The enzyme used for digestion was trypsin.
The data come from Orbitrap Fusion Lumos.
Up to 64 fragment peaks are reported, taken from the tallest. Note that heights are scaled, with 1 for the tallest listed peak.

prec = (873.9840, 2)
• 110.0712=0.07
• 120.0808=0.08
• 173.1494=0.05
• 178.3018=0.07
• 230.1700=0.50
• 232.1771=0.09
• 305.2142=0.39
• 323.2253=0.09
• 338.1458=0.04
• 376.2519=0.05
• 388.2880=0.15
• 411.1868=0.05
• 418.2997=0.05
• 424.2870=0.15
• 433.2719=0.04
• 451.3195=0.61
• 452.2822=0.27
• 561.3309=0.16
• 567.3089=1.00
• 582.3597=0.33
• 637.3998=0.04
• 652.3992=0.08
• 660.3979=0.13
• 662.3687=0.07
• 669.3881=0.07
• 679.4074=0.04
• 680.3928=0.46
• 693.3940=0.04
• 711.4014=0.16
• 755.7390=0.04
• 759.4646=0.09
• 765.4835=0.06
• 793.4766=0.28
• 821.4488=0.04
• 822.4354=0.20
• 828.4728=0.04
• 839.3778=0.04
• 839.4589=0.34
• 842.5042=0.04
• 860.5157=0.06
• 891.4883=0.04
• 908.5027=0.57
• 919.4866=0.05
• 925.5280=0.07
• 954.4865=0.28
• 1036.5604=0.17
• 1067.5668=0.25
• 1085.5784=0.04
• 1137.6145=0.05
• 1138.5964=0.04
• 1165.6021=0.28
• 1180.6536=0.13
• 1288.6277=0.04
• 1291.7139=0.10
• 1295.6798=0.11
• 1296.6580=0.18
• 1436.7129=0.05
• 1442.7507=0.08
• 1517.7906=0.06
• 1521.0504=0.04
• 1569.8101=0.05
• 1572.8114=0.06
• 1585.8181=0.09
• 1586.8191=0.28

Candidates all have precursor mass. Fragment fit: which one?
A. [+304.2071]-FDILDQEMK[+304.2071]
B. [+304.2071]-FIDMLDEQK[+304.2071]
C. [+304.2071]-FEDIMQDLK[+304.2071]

Select A ([+304.2071]-FDILDQEMK[+304.2071]).

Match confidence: firm
What each peak is: Imm-F (120.0808), tag ion (305.2142), a1 (424.2870), y1 (451.3195), b1 (452.2822), b2 (567.3089), y2 (582.3597), a3 (652.3992), b3 (680.3928), y3-H2O (693.3940), y3 (711.4014), a4 (765.4835), b4 (793.4766), y4-H2O (821.4488), y4-NH3 (822.4354), y4 (839.4589), b5 (908.5027), y5 (954.4865), b6 (1036.5604), y6 (1067.5668), a7 (1137.6145), b7 (1165.6021), y7 (1180.6536), y8 (1295.6798)